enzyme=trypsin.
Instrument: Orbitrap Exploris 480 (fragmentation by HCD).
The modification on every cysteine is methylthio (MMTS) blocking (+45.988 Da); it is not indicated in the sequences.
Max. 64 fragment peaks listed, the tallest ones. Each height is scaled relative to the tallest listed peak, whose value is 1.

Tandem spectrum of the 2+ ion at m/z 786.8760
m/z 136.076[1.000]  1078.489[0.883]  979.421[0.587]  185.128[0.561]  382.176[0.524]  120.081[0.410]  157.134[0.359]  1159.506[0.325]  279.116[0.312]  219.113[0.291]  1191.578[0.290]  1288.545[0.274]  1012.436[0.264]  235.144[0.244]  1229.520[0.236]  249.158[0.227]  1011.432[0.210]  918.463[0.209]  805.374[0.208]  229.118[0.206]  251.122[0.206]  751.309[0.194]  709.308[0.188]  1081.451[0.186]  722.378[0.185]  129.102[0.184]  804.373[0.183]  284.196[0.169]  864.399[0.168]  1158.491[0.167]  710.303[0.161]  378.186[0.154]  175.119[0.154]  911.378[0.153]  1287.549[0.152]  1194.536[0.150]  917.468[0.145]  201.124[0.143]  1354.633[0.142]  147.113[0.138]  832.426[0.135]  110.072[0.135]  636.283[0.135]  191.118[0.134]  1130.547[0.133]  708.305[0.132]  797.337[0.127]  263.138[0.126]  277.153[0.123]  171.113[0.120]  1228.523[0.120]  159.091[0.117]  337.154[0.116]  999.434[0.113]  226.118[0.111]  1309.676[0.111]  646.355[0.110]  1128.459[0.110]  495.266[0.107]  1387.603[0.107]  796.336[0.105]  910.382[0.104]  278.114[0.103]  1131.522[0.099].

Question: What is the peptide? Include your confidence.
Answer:
1. FAYIVDLDSDTADK (confidence 0.99)

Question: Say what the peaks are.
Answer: immonium F at 120.081, y1-18 at 129.102, immonium Y at 136.076, y1 at 147.113, a2 at 191.118, b2 at 219.113, b3 at 382.176, b4 at 495.266, y6 at 636.283, y7 at 751.309, y8 at 864.399, y9 at 979.421, y10 at 1078.489, y11 at 1191.578, y12 at 1354.633

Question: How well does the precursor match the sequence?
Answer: Compared with the calculated m/z (786.8750), the error amounts to +1.2 ppm.